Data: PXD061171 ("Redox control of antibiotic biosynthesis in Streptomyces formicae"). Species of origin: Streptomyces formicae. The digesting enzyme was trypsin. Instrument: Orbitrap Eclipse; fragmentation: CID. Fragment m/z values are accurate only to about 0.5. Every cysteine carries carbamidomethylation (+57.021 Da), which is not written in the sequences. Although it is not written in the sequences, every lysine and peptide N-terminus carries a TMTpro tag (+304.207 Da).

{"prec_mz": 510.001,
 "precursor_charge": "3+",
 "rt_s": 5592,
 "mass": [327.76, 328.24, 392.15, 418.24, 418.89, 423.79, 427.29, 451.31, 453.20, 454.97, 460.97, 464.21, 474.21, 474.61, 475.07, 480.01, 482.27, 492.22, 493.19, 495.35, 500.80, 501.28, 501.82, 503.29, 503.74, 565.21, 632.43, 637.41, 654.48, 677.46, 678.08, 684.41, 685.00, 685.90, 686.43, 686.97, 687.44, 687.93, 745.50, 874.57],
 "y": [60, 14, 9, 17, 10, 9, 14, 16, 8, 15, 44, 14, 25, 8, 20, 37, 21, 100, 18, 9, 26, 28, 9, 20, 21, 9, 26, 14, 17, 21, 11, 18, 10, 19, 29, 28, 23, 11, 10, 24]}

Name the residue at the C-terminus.
R, arginine.

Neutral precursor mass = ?
Computed: 1526.981 Da. Method: (m/z − 1.00728) × 3.

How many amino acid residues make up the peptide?
It contains 10 residues.

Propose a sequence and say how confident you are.
1. ITLLEPLLRR	0.99

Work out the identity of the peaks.
327.76: y5^2, 501.28: b2-H2O, 632.43: b3, 874.57: b5, 677.46: b9^2, 418.24: b1, 654.48: y5, 427.29: y3-NH3, 745.50: b4, 392.15: y6^2

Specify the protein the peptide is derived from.
Ribosomal RNA small subunit methyltransferase G (rsmG, A0ABY3WXF0), residues 94 to 103.

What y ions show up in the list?
y5 and y6.

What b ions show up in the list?
b1, b3, b4, b5 and b9.

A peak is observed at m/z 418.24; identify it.
The ion b1 gives the peak at m/z 418.24; it corresponds to the first residue (I), charge 1+.